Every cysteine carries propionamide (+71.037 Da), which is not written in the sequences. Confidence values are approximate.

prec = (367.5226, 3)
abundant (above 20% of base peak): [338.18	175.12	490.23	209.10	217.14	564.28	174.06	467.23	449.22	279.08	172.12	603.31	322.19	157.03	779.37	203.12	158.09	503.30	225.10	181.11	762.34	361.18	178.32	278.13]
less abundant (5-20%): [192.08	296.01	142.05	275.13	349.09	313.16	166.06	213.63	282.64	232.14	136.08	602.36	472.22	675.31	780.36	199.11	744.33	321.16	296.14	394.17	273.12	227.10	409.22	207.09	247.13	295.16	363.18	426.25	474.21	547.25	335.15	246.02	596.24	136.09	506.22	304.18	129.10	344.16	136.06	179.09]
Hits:
1) LAHSQPEYR (confidence 0.99)
Formula: C48H73N15O15 | Calculated mass: 1099.5411 Da | Error: +4.5 ppm | Explained intensity: 37% | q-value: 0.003 | Termini: one end was not made by the enzyme | Order taken from the database: L1-H3
Peaks accounted for:
338.18	y2
175.12	y1
564.28	y4
467.23	y3
449.22	y3-H2O
322.19	b3
779.37	y6
158.09	y1-NH3
762.34	y6-NH3
278.13	internal AHS-H2O
282.64	y4++
136.08	imm Y
675.31	y5-NH3
321.16	y2-NH3
296.14	internal AHS
409.22	b4
547.25	y4-NH3
304.18	b3-H2O

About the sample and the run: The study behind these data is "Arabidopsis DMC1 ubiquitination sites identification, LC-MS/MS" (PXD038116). Experimental condition: organism: Arabidopsis thaliana; material: recombinant DMC1 protein purified from Escherichia coli; treatment: in vitro ubiquitination assay. The peptides result from digestion with trypsin. These spectra were measured on Orbitrap Fusion Lumos.